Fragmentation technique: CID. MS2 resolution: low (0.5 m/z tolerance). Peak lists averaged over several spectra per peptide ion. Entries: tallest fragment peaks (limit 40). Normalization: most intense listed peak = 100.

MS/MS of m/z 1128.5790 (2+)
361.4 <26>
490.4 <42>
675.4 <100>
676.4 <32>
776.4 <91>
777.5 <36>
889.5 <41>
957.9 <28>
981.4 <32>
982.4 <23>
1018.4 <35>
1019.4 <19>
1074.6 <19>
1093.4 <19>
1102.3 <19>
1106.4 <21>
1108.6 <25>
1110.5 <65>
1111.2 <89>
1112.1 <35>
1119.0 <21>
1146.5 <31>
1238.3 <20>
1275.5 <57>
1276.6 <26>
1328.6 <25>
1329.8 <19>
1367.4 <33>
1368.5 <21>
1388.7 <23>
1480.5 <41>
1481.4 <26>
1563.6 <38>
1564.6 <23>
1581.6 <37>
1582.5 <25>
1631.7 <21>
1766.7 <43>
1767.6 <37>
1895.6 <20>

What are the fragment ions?
y2 (361.4) | y3 (490.4) | y5 (675.4) | y6 (776.4) | y7 (889.5) | y8 (1018.4) | y9 (1146.5) | y10 (1275.5) | y11 (1388.7) | y13 (1631.7) | y16++ (957.9) | b9 (981.4) | b10 (1110.5) | b11 (1238.3) | b12 (1367.4) | b13 (1480.5) | b14 (1581.6) | b16 (1766.7) | b17 (1895.6) | b10-NH3 (1093.4) | y5 13C (676.4) | y6 13C (777.5) | b9 13C (982.4) | y8 13C (1019.4) | y10 13C (1276.6) | b12 13C (1368.5) | b13 13C (1481.4) | b14 13C (1582.5) | b16 13C (1767.6)

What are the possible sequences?
- ILDLGLNEIEQELTGQEWR | 99%

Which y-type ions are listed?
y2, y3, y5, y6, y7, y8, y9, y10, y11, y13 and y16.